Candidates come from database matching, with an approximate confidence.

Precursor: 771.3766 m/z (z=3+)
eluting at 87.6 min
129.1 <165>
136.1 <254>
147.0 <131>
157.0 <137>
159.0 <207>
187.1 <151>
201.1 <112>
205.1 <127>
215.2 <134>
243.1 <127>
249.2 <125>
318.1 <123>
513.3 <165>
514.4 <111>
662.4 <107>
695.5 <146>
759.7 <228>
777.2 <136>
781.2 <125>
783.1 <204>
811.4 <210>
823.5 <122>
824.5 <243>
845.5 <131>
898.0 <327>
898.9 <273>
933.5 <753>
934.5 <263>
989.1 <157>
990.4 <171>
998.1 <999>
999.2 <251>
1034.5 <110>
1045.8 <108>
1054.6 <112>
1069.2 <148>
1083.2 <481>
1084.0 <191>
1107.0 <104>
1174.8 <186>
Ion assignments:
mz,ion
998.1,y17++
933.5,y16++
1083.2,y19++
898.0,y15++
136.1,imm. Y
824.5,y14++
513.3,y5
129.1,y1-H2O
989.1,y17-H2O++
187.1,b2-H2O
147.0,y1
205.1,b2
781.2,y13++ or y7
318.1,b3
1054.6,y18++
Best hit: FGIEAFSDCLRYEMHPLGVK - probable
Mods: none; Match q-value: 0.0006; From protein: D-beta-hydroxybutyrate dehydrogenase, mitochondrial (Bdh1, Q80XN0); Residues the ladder does not order: S7-H15, P16-V19

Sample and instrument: Species sampled: Mus musculus. enzyme=trypsin. Fragmentation: HCD; instrument: Orbitrap Fusion. The fragment scans are low resolution (about ±0.5 m/z).